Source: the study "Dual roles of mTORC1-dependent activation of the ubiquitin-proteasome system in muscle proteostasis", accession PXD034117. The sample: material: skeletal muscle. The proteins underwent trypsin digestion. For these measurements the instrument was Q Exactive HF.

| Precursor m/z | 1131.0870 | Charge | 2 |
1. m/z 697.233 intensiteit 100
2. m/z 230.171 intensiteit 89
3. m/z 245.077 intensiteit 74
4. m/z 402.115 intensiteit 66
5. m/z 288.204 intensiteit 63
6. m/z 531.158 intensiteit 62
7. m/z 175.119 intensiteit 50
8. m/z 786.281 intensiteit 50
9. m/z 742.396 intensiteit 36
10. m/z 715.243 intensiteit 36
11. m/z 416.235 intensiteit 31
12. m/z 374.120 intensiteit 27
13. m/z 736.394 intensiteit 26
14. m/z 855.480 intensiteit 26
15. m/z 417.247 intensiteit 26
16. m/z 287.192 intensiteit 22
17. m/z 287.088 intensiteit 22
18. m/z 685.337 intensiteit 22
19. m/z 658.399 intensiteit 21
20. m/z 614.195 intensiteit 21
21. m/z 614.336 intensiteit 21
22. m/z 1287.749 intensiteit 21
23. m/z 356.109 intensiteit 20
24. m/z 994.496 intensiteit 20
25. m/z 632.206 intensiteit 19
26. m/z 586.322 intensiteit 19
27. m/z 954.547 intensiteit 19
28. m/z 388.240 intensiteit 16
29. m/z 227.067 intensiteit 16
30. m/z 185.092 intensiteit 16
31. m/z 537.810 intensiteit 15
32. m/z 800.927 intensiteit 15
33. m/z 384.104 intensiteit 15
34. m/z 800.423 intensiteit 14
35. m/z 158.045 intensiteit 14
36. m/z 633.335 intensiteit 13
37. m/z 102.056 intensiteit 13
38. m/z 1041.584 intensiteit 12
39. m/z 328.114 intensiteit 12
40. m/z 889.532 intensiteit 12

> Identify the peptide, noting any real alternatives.
1) (+229.16)-GPTEQLVSPEPEVHDIER | 98%

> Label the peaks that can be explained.
y1 (175.119), y3 (417.247), y8 (994.496), b1 (287.192), b4 (614.336), b5 (742.396), b6 (855.480), b7 (954.547), b8 (1041.584), imm(E) (102.056), whole tag (230.171)

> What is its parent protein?
Protein phosphatase 1A (Ppm1a, P49443), residues 209 to 226.